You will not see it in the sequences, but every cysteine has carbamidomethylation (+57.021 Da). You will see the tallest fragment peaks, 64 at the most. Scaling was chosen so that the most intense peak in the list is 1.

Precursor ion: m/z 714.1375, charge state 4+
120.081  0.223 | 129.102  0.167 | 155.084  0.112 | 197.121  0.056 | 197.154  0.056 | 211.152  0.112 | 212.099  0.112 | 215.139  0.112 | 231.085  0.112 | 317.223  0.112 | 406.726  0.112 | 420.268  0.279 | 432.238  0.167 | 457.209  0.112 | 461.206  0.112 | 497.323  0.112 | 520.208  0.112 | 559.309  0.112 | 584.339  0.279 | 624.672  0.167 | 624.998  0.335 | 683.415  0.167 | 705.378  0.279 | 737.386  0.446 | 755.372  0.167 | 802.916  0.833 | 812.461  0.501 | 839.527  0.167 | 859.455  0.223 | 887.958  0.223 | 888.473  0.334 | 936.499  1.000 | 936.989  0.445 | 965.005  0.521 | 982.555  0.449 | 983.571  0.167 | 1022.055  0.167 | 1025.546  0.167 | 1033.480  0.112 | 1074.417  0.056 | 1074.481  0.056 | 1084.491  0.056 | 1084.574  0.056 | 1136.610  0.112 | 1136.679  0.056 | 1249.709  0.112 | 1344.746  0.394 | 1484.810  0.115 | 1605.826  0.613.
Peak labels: y7 (839.527) | y7²⁺ (420.268) | y9²⁺ +YD (559.309) | y11 +NI (1344.746) | y12²⁺ +E (737.386) | y13²⁺ +M (802.916) | y14²⁺ +L (859.455) | y15²⁺ +G (887.958) | y16²⁺ +P (936.499) | y16³⁺ (624.672) | y17²⁺ +G (965.005) | b6 (584.339) | b7 +V (683.415) | b8 +E (812.461) | b8²⁺ (406.726) | b10 +LG (982.555) | b12 +PG (1136.610) | b13 +L (1249.709) | b16-H2O (1605.826)
Ranking: {"TGKPLSVELGPGLMENIYDGIQRPLR": "90%"}
Molecular formula: C126H209N35O38S
Calculated monoisotopic mass: 2852.5218 Da
Precursor mass error: -0.3 ppm
Intensity explained: 61%
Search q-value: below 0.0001
Measured neutral mass: 2852.521 Da
Order not shown by the fragments: T1-S6, N16-I17, Y18-D19, G20-R26

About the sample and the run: Sample details: organism: Schwanniomyces etchellsii; strain: CECT 11406; material: yeast cells. Peptides were produced with trypsin as the protease. The spectra were recorded on TripleTOF 6600+.